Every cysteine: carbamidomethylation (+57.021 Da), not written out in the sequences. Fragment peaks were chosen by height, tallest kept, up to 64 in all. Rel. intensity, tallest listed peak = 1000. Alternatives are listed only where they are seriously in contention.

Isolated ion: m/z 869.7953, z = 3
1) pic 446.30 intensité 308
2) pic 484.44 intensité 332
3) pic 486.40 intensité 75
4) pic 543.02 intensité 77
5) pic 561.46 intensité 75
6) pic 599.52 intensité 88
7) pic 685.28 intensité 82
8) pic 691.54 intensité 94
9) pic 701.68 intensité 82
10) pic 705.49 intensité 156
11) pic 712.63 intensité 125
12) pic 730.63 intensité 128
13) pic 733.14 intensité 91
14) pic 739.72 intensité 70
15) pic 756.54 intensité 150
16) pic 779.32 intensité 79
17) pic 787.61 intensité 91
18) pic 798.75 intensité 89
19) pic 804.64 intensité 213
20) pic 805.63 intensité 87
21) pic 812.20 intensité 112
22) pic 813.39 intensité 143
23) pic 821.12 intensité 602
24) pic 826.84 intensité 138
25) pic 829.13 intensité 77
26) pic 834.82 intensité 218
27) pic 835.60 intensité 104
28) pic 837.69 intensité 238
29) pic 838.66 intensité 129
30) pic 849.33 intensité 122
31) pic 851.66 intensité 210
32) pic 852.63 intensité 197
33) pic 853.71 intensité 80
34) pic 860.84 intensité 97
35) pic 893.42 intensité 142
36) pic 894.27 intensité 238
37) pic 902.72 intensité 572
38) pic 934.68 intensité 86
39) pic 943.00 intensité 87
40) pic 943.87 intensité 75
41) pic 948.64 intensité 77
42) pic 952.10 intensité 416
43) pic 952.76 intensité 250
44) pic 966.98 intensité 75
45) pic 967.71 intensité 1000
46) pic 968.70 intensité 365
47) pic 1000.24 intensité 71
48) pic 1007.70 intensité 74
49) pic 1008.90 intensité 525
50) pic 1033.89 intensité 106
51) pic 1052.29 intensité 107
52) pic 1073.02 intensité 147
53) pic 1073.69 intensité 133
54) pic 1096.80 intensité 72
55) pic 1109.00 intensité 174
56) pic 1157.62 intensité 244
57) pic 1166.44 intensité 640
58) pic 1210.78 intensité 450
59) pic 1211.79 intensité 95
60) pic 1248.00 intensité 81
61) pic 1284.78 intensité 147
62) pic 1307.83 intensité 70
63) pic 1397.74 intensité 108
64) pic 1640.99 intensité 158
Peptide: IYDAELVETNK[Label:13C(6)15N(2)]INEPGTIIETTK[Label:13C(6)15N(2)] (confidence 0.99)
Modifications: a heavy SILAC label on K11 and a heavy SILAC label on K23; Molecular formula: C102[13C]12H187N23[15N]4O41; Calculated monoisotopic mass: 2606.3662 Da; Explained intensity: 62%; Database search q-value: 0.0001; Source protein: Methionyl-tRNA formyltransferase (fmt, A6QGB6); Precursor neutral mass: 2606.364 Da; Stretches of unproven order: E8-T9, P15-T17, E20-K23
Interpreted peaks: 484.44 is y9(2+); 486.40 is y4; 599.52 is y5; 705.49 is b6; 712.63 is y6; 730.63 is y13(2+); 739.72 is y20(3+); 756.54 is b13(2+); 787.61 is y14(2+); 804.64 is b7; 805.63 is b7 iso1; 812.20 is b14-H2O(2+); 821.12 is b14(2+); 829.13 is y15-H2O(2+); 902.72 is y16(2+); 948.64 is b17(2+); 952.10 is y17(2+); 967.71 is y9; 968.70 is y9 iso1; 1008.90 is y18(2+); 1073.02 is y19(2+); 1096.80 is y10; 1109.00 is y20(2+); 1166.44 is y21(2+); 1210.78 is y11; 1211.79 is y11 iso1; 1248.00 is y22(2+); 1284.78 is b11; 1397.74 is b12; 1640.99 is b14

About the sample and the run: The sample was taken from Staphylococcus aureus subsp. aureus str. Newman. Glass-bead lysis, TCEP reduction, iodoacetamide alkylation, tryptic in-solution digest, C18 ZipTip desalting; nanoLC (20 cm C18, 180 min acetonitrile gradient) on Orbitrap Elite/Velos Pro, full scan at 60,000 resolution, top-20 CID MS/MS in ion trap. Protease used: trypsin. The fragments were produced by CID. MS2 resolution: low (0.5 m/z tolerance).